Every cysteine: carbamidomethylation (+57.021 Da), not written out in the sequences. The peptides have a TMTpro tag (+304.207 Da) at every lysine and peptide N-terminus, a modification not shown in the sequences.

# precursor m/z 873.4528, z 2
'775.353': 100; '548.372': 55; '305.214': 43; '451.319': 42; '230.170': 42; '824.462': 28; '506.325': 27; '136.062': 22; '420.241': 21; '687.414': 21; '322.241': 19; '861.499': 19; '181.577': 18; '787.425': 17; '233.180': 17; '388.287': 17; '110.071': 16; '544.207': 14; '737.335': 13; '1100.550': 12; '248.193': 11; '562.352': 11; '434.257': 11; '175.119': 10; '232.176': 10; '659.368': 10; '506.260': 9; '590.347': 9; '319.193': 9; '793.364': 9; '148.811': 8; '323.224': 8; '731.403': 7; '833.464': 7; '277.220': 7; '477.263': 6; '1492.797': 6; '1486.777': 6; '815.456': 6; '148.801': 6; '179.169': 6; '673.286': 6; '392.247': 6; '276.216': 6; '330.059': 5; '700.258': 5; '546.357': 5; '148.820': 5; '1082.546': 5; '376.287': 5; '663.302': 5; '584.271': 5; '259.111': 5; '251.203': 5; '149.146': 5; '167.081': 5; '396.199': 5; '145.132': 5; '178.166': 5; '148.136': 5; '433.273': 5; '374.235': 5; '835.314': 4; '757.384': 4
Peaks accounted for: y(1)+ = 451.319, y(2)+ = 548.372, y(5)+ = 861.499, b(1)+ = 420.241, b(2)+ = 477.263, b(3)+ = 590.347, b(4)-H3PO4+ = 659.368, b(5)-H3PO4+ = 787.425, b(8)-H3PO4+ = 1100.550, a(1)+ = 392.247, a(3)+ = 562.352, prec-H3PO4++ = 824.462, whole tag = 305.214
Leading candidate: DGLS[Phospho]QPSEPK
Confidence: confident, 99%
Modified residues: phosphorylation on S4
Calculated monoisotopic mass: 1744.8894 Da
Precursor error: +1.0 ppm
Explained intensity: 33%
Stretches of unproven order: S4-Q5, P6-E8

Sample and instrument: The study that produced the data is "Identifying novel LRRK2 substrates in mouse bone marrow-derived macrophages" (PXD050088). The biological material was derived from Mus musculus. Sample conditions: material: bone marrow-derived macrophages. Proteolytic enzyme: trypsin. Recorded with HCD fragmentation (instrument: Orbitrap Eclipse).